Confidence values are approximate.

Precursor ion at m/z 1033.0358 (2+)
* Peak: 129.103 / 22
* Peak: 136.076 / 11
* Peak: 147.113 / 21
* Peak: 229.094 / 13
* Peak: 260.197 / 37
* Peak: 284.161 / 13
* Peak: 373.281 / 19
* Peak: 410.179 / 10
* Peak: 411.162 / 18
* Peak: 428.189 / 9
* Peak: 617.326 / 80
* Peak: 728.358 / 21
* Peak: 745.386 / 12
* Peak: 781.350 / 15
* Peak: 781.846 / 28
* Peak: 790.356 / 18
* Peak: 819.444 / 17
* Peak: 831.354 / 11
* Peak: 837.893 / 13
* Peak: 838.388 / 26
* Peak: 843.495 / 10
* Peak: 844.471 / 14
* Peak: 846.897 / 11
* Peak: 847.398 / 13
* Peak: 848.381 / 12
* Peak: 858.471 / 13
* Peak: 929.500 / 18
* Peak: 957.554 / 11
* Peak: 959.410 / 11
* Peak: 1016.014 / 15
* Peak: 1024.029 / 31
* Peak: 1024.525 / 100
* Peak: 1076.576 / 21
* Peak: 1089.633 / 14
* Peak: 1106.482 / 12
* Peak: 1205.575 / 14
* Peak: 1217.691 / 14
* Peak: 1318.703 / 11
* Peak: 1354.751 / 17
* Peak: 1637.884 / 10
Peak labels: 1024.525 precursor-NH3++ | 260.197 y2 | 1024.029 precursor-H2O++ | 781.846 b14-NH3++ | 838.388 b15-NH3++ | 129.103 y1-H2O | 147.113 y1 | 373.281 y3 | 790.356 b14++ | 411.162 b5-NH3 | 1354.751 y11 | 819.444 y13++ | 781.350 b14-H2O++ | 1089.633 y9 | 1217.691 y10 | 847.398 b15++ iso1 | 837.893 b15-H2O++ | 229.094 int. NN | 1106.482 b10-NH3 | 848.381 b8 | 846.897 b15++ | 959.410 b9-NH3 | 831.354 b8-NH3 | 843.495 y7 | 1637.884 y13 | 410.179 b5-H2O | 428.189 b5
Best hit: QAGGNPWHQFVENNLILK [99%]
Calculated monoisotopic mass: 2064.0541 Da
Mass error: +1.4 ppm
Bonds covered: 9 of 17
From protein: 3-phosphoinositide-dependent protein kinase 1 (PDPK1, O15530)
Location: 442-459
Protein's organism: Homo sapiens
Stretches of unproven order: Q1-N5, P6-W7, F10-V11, E12-N14

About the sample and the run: Sample origin: Homo sapiens. The sample: material: bladder tissue; method: LC-MS/MS, Q Exactive HF. Digestion enzyme: trypsin. Ion dissociation was performed by HCD.